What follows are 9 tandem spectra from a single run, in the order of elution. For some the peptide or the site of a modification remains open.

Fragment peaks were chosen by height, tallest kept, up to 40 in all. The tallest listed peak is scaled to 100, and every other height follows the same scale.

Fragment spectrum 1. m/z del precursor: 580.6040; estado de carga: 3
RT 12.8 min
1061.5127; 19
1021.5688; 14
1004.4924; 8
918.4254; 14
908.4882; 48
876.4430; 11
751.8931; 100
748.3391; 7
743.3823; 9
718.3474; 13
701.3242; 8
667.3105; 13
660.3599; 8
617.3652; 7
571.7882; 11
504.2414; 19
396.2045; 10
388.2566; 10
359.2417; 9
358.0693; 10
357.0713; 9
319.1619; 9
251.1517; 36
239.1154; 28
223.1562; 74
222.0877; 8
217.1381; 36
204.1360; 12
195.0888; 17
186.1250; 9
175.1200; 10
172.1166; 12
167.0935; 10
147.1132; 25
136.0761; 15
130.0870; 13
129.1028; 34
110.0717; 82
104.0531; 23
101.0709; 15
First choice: MLGKEEEQQYGQN[Deamidated]GK
Probability: 0.90
Intensity explained: 28%
Fragment assignments: a2 (217.1381), y1-H2O (129.1028), y1 (147.1132), imm. M (104.0531), y5 (504.2414), imm. Q (101.0709), imm. Y (136.0761), y1-NH3 (130.0870), y6 (667.3105), y2 (204.1360), y2-H2O (186.1250), y3 (319.1619), y13^2 (748.3391)

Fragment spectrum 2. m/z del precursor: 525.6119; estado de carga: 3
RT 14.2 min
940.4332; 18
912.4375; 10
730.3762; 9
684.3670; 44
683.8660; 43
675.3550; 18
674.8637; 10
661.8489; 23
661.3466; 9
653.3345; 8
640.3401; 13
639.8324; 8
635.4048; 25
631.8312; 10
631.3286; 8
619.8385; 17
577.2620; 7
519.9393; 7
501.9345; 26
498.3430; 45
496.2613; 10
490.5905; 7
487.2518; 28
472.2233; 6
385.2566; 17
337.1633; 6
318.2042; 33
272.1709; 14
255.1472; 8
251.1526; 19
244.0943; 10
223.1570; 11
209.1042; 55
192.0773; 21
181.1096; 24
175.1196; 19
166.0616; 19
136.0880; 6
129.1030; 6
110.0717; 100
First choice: AHQTELTHHLLPR plus a sodium ion in place of a proton (+21.982 Da), site not determined
Probability: 0.90
Fragment assignments: imm. H (110.0717), b2 (209.1042), y4 (498.3430), y11^2 iso1 (684.3670), y11^2 (683.8660), y5^2 (318.2042), y12^3 (501.9345), y5 (635.4048), a2 (181.1096), int(HL) (251.1526), y1 (175.1196), y11-NH3^2 (675.3550), b8 (940.4332), y10^2 (619.8385), y3 (385.2566), y2 (272.1709), int(HL-CO) (223.1570), y11-H2O^2 (674.8637), a8 (912.4375), y2-NH3 (255.1472), parent-NH3^3 (519.9393), b3 (337.1633)

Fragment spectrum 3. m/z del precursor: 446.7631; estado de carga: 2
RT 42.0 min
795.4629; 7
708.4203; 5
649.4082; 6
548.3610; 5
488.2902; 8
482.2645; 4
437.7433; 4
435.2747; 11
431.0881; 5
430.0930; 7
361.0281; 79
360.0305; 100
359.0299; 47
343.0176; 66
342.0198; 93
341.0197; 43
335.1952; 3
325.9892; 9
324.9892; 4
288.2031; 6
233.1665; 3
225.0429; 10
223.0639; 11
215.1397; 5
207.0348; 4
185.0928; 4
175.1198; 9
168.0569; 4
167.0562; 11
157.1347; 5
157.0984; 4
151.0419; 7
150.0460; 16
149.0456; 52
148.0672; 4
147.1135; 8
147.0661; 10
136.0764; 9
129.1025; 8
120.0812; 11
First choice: PSLLFTSK
Probability: 0.65
Fragment assignments: imm. F (120.0812), y1 (147.1135), y1-H2O (129.1025), y7 (795.4629), y6 (708.4203), y4 (482.2645), a2 (157.0984), b2 (185.0928), y3 (335.1952)

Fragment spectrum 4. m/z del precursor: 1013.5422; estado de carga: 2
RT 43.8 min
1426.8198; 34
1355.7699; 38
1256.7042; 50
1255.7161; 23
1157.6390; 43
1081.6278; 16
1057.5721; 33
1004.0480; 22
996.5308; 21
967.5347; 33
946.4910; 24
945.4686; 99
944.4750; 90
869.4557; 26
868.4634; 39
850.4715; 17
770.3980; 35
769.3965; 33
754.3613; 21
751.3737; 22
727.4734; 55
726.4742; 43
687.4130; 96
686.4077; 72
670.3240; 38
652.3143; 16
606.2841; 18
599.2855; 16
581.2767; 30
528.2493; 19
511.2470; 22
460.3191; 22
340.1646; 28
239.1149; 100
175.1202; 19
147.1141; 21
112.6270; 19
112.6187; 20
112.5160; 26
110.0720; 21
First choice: THTSTAAVVVLPQIGDESAK selected as M+2
Probability: 0.65
Not ruled out: THTSTAAVVVLPQ[Deamidated]IGDESAK selected as M+1 - 0.30
The 1 Da shift has two readings: isotope or deamidation.
Fragment assignments (top candidate): b2 (239.1149), y9 (944.4750), b9 (868.4634), b7 (670.3240), b8 iso1 (770.3980), b8 (769.3965), b10 (967.5347), y10 (1057.5721), b6-H2O (581.2767), b3 (340.1646), y12 (1255.7161), parent-NH3^2 (1004.0480), b8-H2O (751.3737), y1 (147.1141), imm. H (110.0720), b5 (528.2493), y6 (606.2841), b6 (599.2855), b7-H2O (652.3143)

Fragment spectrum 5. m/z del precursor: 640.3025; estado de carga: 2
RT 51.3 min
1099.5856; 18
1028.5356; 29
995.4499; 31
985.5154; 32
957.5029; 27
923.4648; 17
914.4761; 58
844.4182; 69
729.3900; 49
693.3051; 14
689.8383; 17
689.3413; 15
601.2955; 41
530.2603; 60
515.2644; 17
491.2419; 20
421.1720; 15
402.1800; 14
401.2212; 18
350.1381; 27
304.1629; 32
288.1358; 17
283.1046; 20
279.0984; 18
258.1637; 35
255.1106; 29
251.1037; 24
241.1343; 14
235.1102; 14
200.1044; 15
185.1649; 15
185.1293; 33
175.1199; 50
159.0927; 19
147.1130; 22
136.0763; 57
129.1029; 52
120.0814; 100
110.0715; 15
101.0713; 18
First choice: WVMGLSN[Deamidated]GQMR
Probability: 0.35
Fragment assignments: y1 (175.1199), a2 (258.1637), y4 (491.2419), imm. W (159.0927), imm. Q (101.0713), y6 (693.3051)

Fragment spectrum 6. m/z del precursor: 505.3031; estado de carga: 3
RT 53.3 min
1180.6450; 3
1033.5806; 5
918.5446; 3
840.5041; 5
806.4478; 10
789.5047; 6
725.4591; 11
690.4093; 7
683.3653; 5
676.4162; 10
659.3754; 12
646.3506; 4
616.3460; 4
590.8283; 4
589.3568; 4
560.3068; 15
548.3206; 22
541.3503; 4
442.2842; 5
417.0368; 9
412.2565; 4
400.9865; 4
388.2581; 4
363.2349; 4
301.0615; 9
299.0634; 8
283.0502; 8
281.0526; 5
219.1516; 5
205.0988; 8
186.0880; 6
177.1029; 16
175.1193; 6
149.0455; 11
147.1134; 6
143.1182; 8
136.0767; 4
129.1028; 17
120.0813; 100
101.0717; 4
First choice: KSPVIN[Deamidated]ALTSEILK
Probability: 0.65
Fragment assignments: y1-H2O (129.1028), y6 (690.4093), y1 (147.1134), y5 (589.3568), b4 (412.2565)

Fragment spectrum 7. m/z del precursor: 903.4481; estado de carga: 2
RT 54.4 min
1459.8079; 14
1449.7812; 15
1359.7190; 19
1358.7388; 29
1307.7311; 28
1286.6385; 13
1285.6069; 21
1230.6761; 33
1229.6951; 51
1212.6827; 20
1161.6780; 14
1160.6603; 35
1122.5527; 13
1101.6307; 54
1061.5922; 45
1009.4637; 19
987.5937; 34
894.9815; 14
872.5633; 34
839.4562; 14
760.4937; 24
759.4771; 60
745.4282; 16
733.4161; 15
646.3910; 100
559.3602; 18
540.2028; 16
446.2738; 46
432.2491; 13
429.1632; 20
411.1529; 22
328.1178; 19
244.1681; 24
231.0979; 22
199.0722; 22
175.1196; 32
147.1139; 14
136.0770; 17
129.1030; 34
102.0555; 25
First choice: ESETEQNDIISLGTIR selected as M+1
Probability: 0.65
Not ruled out: ESETEQ[Deamidated]NDIISLGTIR - 0.25
The 1 Da shift has two readings: isotope or deamidation.
Fragment assignments (top candidate): y6 (646.3910), y7 (759.4771), y10 (1101.6307), y11 (1229.6951), y4 (446.2738), y8 (872.5633), y9 (987.5937), y1 (175.1196), y12 (1358.7388), a1 (102.0555), int(ET) (231.0979), b2-H2O (199.0722), y11-NH3 (1212.6827), b4-H2O (429.1632), b3-H2O (328.1178), y5 (559.3602)

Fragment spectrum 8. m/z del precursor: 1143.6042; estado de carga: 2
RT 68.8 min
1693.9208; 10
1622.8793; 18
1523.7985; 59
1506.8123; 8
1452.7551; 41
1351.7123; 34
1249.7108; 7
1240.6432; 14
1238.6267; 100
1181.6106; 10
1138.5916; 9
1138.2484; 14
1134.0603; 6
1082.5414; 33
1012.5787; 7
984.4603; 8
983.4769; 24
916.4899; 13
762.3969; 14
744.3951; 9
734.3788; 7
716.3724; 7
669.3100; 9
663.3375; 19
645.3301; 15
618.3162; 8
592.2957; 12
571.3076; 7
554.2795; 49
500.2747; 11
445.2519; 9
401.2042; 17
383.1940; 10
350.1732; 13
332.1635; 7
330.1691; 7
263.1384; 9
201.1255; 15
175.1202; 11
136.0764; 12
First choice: YVSLEAVATIGVVSNIDHQNR selected as M+1
Probability: 0.99
Intensity explained: 82%
Fragment assignments: y11 (1238.6267), y14 (1523.7985), y4 (554.2795), y13 (1452.7551), y12 (1351.7123), y9 (1082.5414), y8 (983.4769), b6 (663.3375), y15 (1622.8793), int(SLEA) (401.2042), int(SL) (201.1255), b6-H2O (645.3301), b7 (762.3969), b9-H2O (916.4899), b3 (350.1732), imm. Y (136.0764), b5 (592.2957), y1 (175.1202), y10 (1181.6106), y16 (1693.9208), b2 (263.1384), b4-H2O (445.2519), y5 (669.3100), b7-H2O (744.3951), int(SLE) (330.1691), b3-H2O (332.1635)

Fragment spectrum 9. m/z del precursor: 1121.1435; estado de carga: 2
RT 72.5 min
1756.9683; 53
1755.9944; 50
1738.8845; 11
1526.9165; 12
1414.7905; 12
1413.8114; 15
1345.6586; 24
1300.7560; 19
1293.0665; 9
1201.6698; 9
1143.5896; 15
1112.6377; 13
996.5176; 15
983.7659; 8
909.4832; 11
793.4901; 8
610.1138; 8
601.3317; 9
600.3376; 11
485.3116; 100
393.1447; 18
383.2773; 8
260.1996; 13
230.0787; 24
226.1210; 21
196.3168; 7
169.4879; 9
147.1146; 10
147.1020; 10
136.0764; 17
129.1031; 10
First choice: RILPEIASTYGVLLNDPQLK selected as M+1
Probability: 0.90
Intensity explained: 60%
Fragment assignments: y4 (485.3116), b16 (1755.9944), int(ND) (230.0787), int(PQ) (226.1210), b12 (1300.7560), imm. Y (136.0764), b13 (1413.8114), y2 (260.1996), b14 (1526.9165), y5 (600.3376), y1 (147.1146), y1-H2O (129.1031), b11^2 (601.3317), b11 (1201.6698), b7 (793.4901), b3 (383.2773)

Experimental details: Derived from Saccharomyces cerevisiae. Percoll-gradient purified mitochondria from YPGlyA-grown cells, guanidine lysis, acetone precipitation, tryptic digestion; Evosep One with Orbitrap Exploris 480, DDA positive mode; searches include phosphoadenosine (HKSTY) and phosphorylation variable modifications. Sample conditions: material: mitochondria; genotype: fmp40 deletion; method: Orbitrap Exploris 480, DDA positive mode. The digesting enzyme was trypsin. Ion dissociation was performed by HCD.